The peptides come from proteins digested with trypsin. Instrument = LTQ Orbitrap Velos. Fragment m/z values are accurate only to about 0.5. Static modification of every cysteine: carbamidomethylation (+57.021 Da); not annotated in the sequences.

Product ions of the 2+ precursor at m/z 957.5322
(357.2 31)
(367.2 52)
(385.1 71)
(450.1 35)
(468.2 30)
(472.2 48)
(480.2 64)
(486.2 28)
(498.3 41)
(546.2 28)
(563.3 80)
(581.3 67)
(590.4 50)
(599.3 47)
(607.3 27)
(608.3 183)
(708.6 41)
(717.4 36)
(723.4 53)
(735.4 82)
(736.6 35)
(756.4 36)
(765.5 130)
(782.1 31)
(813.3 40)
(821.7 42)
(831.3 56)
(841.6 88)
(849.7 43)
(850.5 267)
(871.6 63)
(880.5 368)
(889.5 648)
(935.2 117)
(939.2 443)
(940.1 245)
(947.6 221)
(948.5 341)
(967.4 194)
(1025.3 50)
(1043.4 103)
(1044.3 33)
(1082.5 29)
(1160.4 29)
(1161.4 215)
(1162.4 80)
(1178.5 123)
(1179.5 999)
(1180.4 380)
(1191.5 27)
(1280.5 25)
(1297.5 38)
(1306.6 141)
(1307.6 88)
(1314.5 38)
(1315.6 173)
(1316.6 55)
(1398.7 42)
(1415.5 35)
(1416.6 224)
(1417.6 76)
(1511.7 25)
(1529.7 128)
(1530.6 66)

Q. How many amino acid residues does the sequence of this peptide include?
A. Length: 17 residues.

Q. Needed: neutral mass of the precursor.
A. Taking the proton mass 1.00728 off the m/z and then multiplying by 2 gives 1913.050 Da.

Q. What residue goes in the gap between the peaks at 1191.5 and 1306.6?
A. Observed 115.1, residue mass 115.0, matched to aspartate (D).

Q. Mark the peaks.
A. {"357.2": "a(4)", "480.2": "b(5)-18", "498.3": "b(5)", "581.3": "b(6)-18", "599.3": "b(6)", "608.3": "y(5)", "717.4": "b(7)-18", "723.4": "y(6)", "735.4": "b(7)", "736.6": "b(7) M+1", "765.5": "y(13)^2 or b(14)^2", "841.6": "y(15)-18^2", "850.5": "y(15)^2", "880.5": "b(16)^2", "948.5": "parent-18^2", "967.4": "y(8)", "1082.5": "y(9)", "1161.4": "y(10)-18", "1179.5": "y(10)", "1180.4": "y(10) M+1", "1191.5": "b(11)", "1297.5": "y(11)-18", "1306.6": "b(12)", "1307.6": "b(12) M+1", "1315.6": "y(11)", "1316.6": "y(11) M+1", "1398.7": "y(12)-18", "1416.6": "y(12)", "1417.6": "y(12) M+1", "1529.7": "y(13) or b(14)"}

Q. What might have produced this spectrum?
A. TIGILTK[Label:13C(6)15N(2)]PDLMDR[Label:13C(6)15N(4)]GTEK[Label:13C(6)15N(2)] (confidence 0.99)